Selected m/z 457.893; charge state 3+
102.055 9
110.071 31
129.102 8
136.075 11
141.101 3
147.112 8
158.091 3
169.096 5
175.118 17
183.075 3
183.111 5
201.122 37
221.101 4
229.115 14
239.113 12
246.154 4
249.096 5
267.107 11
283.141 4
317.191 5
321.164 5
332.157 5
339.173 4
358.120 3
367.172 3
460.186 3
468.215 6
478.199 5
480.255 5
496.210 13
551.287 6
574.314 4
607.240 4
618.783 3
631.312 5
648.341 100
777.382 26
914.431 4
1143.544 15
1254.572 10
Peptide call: VEAGTHEPAYAAR
Reliability: 99%
Molecular formula: C59H90N18O20; Theoretical neutral mass: 1370.6579 Da; Explained intensity: 82%; Measured neutral mass: 1370.657 Da
Fragment assignments:
102.055 9 imm(E)
110.071 31 imm(H)
129.102 8 ?
136.075 11 imm(Y)
141.101 3 internal PA-CO
147.112 8 ?
158.091 3 y1-NH3
169.096 5 internal PA
175.118 17 y1
183.075 3 ?
183.111 5 ?
201.122 37 a2
221.101 4 internal TH-H2O
229.115 14 b2
239.113 12 internal TH
246.154 4 y2
249.096 5 internal HE-H2O
267.107 11 internal HE
283.141 4 ?
317.191 5 y3
321.164 5 ?
332.157 5 internal PAY
339.173 4 ?
358.120 3 ?
367.172 3 internal AGTH
460.186 3 ?
468.215 6 ?
478.199 5 ?
480.255 5 y4
496.210 13 ?
551.287 6 y5
574.314 4 ?
607.240 4 ?
618.783 3 ?
631.312 5 y6-NH3
648.341 100 y6
777.382 26 y7
914.431 4 y8
1143.544 15 y11
1254.572 10 y12-H2O

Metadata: The protease used was trypsin. Instrument: Q Exactive. The peak lists were processed by MaxQuant, which moves fragments of known charge to their 1+ m/z.